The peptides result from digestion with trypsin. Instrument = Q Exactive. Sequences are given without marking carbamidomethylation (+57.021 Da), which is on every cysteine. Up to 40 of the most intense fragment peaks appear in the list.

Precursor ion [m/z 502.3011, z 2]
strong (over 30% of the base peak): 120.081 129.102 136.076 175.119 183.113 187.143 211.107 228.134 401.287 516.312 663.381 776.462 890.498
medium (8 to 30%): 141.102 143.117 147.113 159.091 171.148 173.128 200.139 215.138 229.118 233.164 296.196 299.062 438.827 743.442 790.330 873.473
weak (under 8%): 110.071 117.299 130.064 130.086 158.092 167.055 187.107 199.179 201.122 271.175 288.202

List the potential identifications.
INLFDLLR 99%

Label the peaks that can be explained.
immonium F 120.081; y1-NH3 158.092; y1 175.119; a2 200.139; internal DL-CO 201.122; b2-NH3 211.107; b2 228.134; internal DL 229.118; y2-NH3 271.175; y2 288.202; y3 401.287; y4 516.312; y5 663.381; y6 776.462; y7-NH3 873.473; y7 890.498

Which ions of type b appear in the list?
b2.

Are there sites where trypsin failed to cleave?
No missed cleavages.